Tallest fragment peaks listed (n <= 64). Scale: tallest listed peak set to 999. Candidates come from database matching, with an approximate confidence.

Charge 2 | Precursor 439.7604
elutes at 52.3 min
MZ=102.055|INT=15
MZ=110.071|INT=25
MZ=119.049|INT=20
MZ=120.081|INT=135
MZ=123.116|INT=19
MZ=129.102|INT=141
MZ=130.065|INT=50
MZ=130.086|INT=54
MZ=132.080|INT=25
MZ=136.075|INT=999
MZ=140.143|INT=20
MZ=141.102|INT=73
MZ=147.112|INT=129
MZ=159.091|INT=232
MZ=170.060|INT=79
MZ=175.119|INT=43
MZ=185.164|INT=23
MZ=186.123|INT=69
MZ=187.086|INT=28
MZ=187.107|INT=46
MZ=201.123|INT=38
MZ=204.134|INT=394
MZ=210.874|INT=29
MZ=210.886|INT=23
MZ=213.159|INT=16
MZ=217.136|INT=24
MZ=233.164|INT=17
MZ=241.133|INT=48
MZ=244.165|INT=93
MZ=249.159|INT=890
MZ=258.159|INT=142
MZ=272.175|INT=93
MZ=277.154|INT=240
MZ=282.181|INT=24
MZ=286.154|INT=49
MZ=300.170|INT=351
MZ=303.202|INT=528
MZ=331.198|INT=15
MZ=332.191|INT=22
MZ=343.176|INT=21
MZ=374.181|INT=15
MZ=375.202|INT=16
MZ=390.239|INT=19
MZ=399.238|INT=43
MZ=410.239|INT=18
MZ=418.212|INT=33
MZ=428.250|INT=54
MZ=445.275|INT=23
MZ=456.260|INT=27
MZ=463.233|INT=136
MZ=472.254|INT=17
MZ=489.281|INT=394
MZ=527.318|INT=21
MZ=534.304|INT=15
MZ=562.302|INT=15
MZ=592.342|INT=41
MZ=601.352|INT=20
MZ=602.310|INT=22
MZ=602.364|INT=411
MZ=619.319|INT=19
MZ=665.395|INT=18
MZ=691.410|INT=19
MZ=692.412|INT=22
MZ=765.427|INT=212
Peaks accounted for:
y1-H2O: 129.10
y1-NH3: 130.09
imm. Y: 136.08
y1: 147.11
imm. W: 159.09
y2-H2O: 186.12
y2-NH3: 187.11
y2: 204.13
a2: 249.16
internal WV-CO: 258.16
internal IW-CO: 272.18
b2: 277.15
internal WV: 286.15
internal IW: 300.17
y3: 303.20
internal WVG: 343.18
b3: 390.24
internal IWV: 399.24
internal IWVG: 456.26
internal YIW: 463.23
y4-NH3: 472.25
y4: 489.28
internal YIWV: 562.30
y5: 602.36
y6: 765.43
ID: LYIWVGK (confident)
Mods: none; Elemental formula: C45H67N9O9; Precursor error: +0.1 ppm; Share of listed intensity explained: 82%; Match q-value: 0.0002; Source protein: Adseverin-like (LOC116296709, A0A6P8I6H3); Location: 684-690; Precursor neutral mass: 877.506 Da

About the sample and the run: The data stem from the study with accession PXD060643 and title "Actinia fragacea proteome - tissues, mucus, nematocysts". The material is from Actinia fragacea. Sample conditions: material: nematocysts; extract: SDT buffer protein extract, trypsin digest. Enzymatic digestion was performed using trypsin. Spectra were acquired on Q Exactive HF.